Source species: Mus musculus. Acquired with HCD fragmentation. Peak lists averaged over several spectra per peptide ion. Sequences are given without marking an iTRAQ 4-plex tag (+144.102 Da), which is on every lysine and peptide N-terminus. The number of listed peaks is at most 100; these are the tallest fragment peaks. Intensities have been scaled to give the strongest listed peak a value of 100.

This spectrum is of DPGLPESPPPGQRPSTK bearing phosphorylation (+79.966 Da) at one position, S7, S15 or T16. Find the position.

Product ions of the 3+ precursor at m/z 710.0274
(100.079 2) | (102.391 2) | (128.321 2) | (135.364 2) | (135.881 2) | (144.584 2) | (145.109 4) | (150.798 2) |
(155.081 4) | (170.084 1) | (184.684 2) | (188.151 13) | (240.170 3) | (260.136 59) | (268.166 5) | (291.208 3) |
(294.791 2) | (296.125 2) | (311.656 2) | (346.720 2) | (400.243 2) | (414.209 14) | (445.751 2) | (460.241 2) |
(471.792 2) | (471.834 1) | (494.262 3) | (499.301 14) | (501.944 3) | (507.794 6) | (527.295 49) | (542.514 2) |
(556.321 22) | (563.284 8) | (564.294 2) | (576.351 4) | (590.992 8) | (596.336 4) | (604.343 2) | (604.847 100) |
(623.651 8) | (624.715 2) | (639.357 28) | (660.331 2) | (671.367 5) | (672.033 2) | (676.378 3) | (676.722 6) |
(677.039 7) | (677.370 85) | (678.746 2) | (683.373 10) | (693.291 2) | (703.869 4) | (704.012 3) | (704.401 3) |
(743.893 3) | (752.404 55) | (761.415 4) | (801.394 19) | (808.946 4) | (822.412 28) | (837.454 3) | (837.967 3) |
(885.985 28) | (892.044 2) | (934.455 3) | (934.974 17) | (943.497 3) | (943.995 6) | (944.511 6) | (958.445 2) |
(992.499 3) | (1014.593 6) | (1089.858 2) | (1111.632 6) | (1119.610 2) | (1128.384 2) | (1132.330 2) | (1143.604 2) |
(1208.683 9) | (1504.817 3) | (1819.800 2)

Answer: S7 (DPGLPES[Phospho]PPPGQRPSTK). The signal assigned to y9++ at 556.321, y10++ at 604.847 and y10 at 1208.683 is compatible with S7 and not with S15. y9++ at 556.321, y10++ at 604.847 and y10 at 1208.683 can be explained by S7 but not by T16.

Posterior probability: 0.99
Annotation:
- intact tag, 145.109
- internal PG, 155.081
- b1, 260.136
- internal PGL, 268.166
- b3, 414.209
- internal PGLPE, 494.262
- a4, 499.301
- y8++, 507.794
- b4, 527.295
- y9++, 556.321
- y4, 576.351
- y10-NH3++, 596.336
- y10++, 604.847
- y16+++, 623.651
- y11-H3PO4++, 639.357
- precursor-H3PO4+++, 677.370
- y13-H3PO4++, 752.404
- y13++, 801.394
- y14-H3PO4++, 808.946
- b7-H3PO4, 822.412
- y15-H3PO4++, 837.454
- y15-H3PO4++ isotope, 837.967
- y16-H3PO4++, 885.985
- y16++, 934.974
- y9, 1111.632
- y10, 1208.683